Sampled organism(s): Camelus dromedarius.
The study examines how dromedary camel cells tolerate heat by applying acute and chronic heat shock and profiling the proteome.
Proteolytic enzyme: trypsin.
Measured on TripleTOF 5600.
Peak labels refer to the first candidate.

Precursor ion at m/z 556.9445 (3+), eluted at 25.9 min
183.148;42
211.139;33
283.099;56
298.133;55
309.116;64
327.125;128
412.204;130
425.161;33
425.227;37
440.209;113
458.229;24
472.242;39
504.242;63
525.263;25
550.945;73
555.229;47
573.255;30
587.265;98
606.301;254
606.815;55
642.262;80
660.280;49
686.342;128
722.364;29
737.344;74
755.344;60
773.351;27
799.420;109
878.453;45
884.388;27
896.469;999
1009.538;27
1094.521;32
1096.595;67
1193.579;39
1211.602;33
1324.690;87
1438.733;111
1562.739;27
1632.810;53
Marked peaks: int IP-CO 183.148; int IP 211.139; b3-H2O 327.125; int PLVD 425.227; b4-H2O 440.209; b4 458.229; y4 472.242; p-H2O+++ 550.945; b5-H2O 555.229; b5 573.255; y5 587.265; y11++ 606.301; b6-H2O 642.262; b6 660.280; y6 686.342; b7-H2O 755.344; b7 773.351; y7 799.420; y8-H2O 878.453; y8 896.469; y9 1009.538; y10 1096.595; y11-H2O 1193.579; y11 1211.602; y12 1324.690; y13 1438.733
Assignment: ETNLDSIPLVDTHSK
Estimated confidence: very high, 99%
Formula: C71H117N19O27; Precursor error: -14.9 ppm; Explained intensity: 79%; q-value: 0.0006; Stretches of unproven order: E1-T2, T12-K15